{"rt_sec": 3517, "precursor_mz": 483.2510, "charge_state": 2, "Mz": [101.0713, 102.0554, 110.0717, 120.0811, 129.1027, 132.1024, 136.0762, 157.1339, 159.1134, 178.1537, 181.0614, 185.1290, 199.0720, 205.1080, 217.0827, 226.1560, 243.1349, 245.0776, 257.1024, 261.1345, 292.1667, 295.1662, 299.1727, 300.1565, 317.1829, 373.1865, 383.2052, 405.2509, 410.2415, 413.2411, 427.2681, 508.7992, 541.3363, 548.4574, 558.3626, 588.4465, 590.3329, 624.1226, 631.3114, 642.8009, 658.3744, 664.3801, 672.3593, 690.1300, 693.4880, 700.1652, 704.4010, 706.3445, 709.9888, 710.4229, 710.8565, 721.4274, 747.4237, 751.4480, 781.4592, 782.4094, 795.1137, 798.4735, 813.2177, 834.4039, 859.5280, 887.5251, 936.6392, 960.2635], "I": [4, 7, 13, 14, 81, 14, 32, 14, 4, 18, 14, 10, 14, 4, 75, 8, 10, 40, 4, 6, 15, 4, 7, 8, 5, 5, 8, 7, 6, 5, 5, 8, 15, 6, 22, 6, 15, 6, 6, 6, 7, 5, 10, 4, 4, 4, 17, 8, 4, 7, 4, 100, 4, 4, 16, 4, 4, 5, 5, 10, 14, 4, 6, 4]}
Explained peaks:
m/z 101.0713: Imm-Q
m/z 102.0554: Imm-E
m/z 132.1024: y1
m/z 136.0762: Imm-Y
m/z 217.0827: a2
m/z 243.1349: y2-NH3
m/z 245.0776: b2
m/z 292.1667: YK internal
m/z 299.1727: y3-H2O
m/z 300.1565: y3-NH3
m/z 317.1829: y3
m/z 405.2509: YKI internal
m/z 413.2411: y4-NH3
m/z 427.2681: KIGQ internal
m/z 541.3363: y5-NH3
m/z 558.3626: y5
m/z 631.3114: b5-H2O
m/z 704.4010: y6-NH3
m/z 706.3445: b6
m/z 721.4274: y6
m/z 834.4039: b7
Possible peptides:
- DEYKIGQL: 0.99
Mods: none
Elemental formula: C43H68N10O15
Calculated mass: 964.4866 Da
Bond coverage: 5 of 7
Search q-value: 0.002
Organism: Homo sapiens

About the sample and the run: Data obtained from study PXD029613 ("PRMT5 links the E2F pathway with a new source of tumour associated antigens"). Sample origin: Homo sapiens. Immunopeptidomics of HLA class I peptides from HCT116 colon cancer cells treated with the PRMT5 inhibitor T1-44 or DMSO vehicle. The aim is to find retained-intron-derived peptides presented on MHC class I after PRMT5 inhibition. Experimental condition: strain: HCT116; material: colon cancer cells. Enzyme: none (no digestion step). Acquisition was done on Orbitrap Fusion Lumos.